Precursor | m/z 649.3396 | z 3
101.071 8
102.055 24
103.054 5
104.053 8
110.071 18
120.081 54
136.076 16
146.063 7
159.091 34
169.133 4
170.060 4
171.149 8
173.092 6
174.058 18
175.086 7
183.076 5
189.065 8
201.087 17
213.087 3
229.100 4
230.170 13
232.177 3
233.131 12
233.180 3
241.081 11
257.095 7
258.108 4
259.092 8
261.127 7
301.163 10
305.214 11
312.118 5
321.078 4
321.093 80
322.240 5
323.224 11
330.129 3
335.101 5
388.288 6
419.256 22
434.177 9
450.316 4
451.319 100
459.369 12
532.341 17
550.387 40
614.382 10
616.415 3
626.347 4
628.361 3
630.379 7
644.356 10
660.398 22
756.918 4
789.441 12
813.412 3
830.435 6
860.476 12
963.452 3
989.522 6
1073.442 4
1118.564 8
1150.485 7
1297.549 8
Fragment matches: y(1) +K[TMTpro] (451.319), y(2) +V (550.387), y(11)(2+) (756.918), b(1) +[Acetyl]-M (174.058), b(2) +M[Oxidation] (321.093), b(3) +L (434.177), b(10) (1150.485), b(11) +F (1297.549), b(2)-CH4SO (257.095), a(1) (146.063), int. M[Oxidation]L-CO (233.131), int. M[Oxidation]L (261.127), immonium E (102.055), immonium M (104.053), immonium F (120.081), whole tag (305.214)
Sequence: [Acetyl]-MM[Oxidation]LSTEGREGFVVK[TMTpro]
Estimated probability: 0.95
Also possible: none in contention
Mods: acetylation on the N-terminus, oxidation on M2 and a TMTpro tag on K14 | Theoretical neutral mass: 1944.9974 Da | Precursor mass error: -0.2 ppm | Share of listed intensity explained: 49% | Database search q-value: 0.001 | Order taken from the database: S4-G10

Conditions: The sample originates from Homo sapiens. Sample details: run type: fraction series; extract: whole proteome (no phospho-enrichment); tmt channels: vehicle (DMSO) or ALK inhibitor (AL1), monoculture or coculture with fibroblasts, 4 replicates each; fraction: 11. Digestion: trypsin. Precursors were fragmented using HCD; instrument: Q Exactive.